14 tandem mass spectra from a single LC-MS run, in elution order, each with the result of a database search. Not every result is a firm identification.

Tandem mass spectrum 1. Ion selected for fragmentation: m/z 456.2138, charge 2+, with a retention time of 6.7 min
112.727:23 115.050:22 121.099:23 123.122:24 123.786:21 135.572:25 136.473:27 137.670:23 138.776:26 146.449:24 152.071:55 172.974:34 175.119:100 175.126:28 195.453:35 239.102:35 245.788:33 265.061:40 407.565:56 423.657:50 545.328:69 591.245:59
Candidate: not identified
Measured neutral mass: 910.413 Da

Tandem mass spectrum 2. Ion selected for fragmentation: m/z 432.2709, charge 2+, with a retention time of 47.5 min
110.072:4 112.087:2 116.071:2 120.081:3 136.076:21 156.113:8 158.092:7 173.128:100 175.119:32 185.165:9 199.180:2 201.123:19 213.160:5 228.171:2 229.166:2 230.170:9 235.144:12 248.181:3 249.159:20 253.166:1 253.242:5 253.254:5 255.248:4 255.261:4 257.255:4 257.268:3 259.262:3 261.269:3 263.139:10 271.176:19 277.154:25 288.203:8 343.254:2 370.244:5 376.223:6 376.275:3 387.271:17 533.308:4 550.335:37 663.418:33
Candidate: none found
Measured neutral mass: 862.527 Da

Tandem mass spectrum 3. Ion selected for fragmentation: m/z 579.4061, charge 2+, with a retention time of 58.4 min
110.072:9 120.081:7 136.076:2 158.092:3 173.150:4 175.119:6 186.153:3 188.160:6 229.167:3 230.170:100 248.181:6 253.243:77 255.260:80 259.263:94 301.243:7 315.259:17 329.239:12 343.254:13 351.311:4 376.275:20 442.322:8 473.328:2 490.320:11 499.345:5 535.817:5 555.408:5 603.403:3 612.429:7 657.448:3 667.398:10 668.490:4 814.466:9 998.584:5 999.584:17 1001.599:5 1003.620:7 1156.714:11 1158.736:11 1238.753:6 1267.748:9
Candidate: [+229.1629]-LVLIGGK[+229.1629] [65%]
Measured neutral mass: 1156.798 Da
Assigned peaks:
230.170: cleaved tag
315.259: a1
343.254: b1
376.275: y1
442.322: b2
490.320: y3
555.408: b3
603.403: y4
668.490: b4

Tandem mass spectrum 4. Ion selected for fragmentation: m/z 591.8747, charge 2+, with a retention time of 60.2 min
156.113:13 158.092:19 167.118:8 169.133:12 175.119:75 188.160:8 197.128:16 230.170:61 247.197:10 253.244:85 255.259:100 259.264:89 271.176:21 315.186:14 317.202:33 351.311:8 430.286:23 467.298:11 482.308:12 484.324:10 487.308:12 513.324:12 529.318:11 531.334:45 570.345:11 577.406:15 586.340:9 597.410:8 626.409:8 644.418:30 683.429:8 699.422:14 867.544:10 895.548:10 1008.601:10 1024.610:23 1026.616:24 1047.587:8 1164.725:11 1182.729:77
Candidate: [+229.1629]-VAADIPIVR [65%]
Measured neutral mass: 1181.735 Da
Assigned peaks:
158.092: y1-NH3
175.119: y1
230.170: cleaved tag
467.298: y4-NH3
484.324: y4
586.340: b4
597.410: y5
699.422: b5

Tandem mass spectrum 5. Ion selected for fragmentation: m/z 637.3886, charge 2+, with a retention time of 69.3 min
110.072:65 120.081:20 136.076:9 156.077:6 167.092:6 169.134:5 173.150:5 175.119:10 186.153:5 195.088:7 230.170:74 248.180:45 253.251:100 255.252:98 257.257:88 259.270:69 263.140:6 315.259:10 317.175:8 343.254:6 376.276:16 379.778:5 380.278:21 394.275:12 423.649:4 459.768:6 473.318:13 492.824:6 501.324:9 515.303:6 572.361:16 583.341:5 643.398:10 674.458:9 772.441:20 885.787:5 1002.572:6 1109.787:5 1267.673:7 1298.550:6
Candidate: unidentified
Measured neutral mass: 1272.763 Da

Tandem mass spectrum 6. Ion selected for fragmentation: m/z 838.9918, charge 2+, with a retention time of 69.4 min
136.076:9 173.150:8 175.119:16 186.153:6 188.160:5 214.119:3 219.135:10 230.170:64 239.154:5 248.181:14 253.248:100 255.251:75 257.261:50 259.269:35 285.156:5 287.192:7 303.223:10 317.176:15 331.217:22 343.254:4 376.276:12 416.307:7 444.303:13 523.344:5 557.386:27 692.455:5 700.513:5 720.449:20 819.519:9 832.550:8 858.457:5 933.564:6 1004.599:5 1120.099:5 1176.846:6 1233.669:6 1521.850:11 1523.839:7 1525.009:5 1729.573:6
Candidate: [+229.1629]-TILYVNAWAIQR [95%]
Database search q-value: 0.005 | Measured neutral mass: 1675.969 Da | Residues whose order the peaks leave open: W8-Q11
Assigned peaks:
136.076: Y immonium
175.119: y1
230.170: cleaved tag
285.156: VNA internal
303.223: a1
331.217: b1
416.307: a2
444.303: b2
557.386: b3
692.455: a4
720.449: b4
819.519: b5
858.457: y7
933.564: b6
1004.599: b7
1233.669: y10

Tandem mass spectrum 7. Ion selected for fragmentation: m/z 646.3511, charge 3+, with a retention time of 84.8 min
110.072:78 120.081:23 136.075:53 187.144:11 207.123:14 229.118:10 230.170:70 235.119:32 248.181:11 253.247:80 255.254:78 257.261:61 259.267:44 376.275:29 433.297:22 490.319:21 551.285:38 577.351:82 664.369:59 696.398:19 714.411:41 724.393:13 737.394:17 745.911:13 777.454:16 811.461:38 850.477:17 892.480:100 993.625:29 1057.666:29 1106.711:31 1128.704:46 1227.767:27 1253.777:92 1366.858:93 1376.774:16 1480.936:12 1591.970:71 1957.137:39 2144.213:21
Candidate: no peptide assigned
Measured neutral mass: 1936.031 Da

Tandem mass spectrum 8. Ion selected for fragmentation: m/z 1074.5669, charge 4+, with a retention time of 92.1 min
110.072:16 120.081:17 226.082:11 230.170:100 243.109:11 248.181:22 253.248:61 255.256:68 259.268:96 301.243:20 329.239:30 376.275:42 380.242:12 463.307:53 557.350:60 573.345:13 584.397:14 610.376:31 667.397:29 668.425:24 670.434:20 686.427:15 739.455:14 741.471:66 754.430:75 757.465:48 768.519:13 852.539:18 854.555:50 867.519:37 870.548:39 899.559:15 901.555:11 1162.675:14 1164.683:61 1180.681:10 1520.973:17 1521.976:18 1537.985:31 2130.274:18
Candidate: none found
Measured neutral mass: 4294.238 Da

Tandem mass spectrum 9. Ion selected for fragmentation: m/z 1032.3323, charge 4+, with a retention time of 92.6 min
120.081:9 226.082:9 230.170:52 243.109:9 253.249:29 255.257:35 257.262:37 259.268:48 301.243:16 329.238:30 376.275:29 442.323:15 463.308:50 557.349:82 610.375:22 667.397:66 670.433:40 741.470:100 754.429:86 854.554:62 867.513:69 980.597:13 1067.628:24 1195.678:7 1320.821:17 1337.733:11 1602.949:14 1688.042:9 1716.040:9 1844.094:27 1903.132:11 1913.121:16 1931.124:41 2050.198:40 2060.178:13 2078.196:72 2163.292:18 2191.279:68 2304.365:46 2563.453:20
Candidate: none found
Measured neutral mass: 4125.300 Da

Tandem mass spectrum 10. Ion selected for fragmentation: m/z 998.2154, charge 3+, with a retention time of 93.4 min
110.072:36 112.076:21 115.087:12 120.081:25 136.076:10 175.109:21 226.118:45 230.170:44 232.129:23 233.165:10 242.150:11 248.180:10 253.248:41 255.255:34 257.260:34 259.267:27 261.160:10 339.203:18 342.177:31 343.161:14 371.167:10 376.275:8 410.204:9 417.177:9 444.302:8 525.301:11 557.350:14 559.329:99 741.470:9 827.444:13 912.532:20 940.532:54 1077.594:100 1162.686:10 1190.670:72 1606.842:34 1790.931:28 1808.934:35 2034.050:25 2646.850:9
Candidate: not identified
Measured neutral mass: 2991.624 Da

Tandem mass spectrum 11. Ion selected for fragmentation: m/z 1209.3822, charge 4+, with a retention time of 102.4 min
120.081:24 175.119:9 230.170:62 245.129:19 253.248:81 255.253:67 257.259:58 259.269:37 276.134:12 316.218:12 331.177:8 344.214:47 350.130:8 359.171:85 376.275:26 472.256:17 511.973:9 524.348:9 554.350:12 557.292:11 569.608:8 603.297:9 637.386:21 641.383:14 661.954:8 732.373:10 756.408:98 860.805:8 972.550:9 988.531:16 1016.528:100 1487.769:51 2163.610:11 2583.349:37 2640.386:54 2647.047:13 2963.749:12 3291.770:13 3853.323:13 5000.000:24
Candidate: [+229.1629]-NPLSDPYPFNLMFQTSIGPSGLASGFMRPETAQGIFVNFK[+229.1629] [90%]
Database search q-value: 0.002 | Organism: Pisum sativum | Measured neutral mass: 4833.500 Da | Residues whose order the peaks leave open: P2-L3, P6-Y7, P8-L11, M12-I17, P19-V37, N38-F39
Assigned peaks:
120.081: F immonium
230.170: cleaved tag
245.129: PF internal
276.134: FQ internal
316.218: a1
344.214: b1
359.171: PFN internal
376.275: y1
472.256: PFNL internal
554.350: b3
603.297: PFNLM internal
637.386: y3
641.383: b4
732.373: PYPFNL internal
756.408: b5
988.531: a7
1016.528: b7
1487.769: b11
2583.349: y22
2640.386: y23

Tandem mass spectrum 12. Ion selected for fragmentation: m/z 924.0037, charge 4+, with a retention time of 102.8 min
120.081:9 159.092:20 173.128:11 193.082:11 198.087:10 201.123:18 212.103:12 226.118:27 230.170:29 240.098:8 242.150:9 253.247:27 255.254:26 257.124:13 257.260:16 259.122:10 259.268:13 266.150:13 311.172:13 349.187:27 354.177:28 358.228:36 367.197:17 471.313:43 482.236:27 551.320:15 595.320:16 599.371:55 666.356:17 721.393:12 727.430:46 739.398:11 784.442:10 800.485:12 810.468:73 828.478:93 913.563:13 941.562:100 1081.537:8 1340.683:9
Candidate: [+229.1629]-QLQQTLPPATLASTWSSLQPQQQIALQSILSS [60%]
Measured neutral mass: 3691.986 Da
Assigned peaks:
159.092: W immonium
173.128: SL-CO internal
193.082: y2
201.123: SL internal
226.118: QP internal
230.170: cleaved tag
242.150: LQ internal
257.124: QQ internal
266.150: PPA internal
354.177: QPQ internal
358.228: b1
367.197: PPAT internal
471.313: b2
482.236: QPQQ internal
551.320: PPATLA internal
595.320: PQQQI internal
599.371: b3
666.356: PQQQIA internal
727.430: b4
800.485: a5
810.468: b5-H2O
828.478: b5
913.563: a6
941.562: b6

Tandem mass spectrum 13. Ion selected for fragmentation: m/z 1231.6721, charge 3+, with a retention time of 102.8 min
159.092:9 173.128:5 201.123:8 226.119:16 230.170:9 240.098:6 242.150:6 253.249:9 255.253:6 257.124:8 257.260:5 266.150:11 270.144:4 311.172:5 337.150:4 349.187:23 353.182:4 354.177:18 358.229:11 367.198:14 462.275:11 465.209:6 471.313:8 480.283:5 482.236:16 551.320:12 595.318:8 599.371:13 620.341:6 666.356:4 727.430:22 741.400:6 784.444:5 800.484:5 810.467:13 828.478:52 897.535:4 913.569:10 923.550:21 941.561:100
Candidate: [+229.1629]-QLQQTLPPATLASTWSSLQPQQQIALQSILSS [60%]
Measured neutral mass: 3691.994 Da
Assigned peaks:
159.092: W immonium
173.128: SL-CO internal
201.123: SL internal
226.119: QP internal
230.170: cleaved tag
242.150: LQ internal
257.124: QQ internal
266.150: PPA internal
270.144: PAT internal
354.177: QPQ internal
358.229: b1
367.198: PPAT internal
471.313: b2
480.283: PPATL internal
482.236: QPQQ internal
551.320: PPATLA internal
595.318: PQQQI internal
599.371: b3
666.356: PQQQIA internal
727.430: b4
800.484: a5
810.467: b5-H2O
828.478: b5
913.569: a6
923.550: b6-H2O
941.561: b6

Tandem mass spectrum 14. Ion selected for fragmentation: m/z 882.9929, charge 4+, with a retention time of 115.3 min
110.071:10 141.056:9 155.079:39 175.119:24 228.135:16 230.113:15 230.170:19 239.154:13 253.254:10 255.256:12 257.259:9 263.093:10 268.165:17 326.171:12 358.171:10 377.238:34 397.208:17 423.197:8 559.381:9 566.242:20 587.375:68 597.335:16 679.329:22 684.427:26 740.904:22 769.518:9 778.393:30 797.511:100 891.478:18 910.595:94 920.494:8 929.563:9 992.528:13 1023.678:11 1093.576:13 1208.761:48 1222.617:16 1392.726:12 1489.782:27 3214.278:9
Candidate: unknown
Measured neutral mass: 3527.942 Da

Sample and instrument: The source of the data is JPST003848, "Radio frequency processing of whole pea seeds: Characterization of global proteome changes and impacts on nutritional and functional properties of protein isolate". The sample under study is from Lathyrus oleraceus subsp. oleraceus. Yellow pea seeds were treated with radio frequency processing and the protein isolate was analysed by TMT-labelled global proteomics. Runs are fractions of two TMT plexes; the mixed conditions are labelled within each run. Sample details: material: seed protein isolate. Enzyme: trypsin. Note that the instrument was Q Exactive.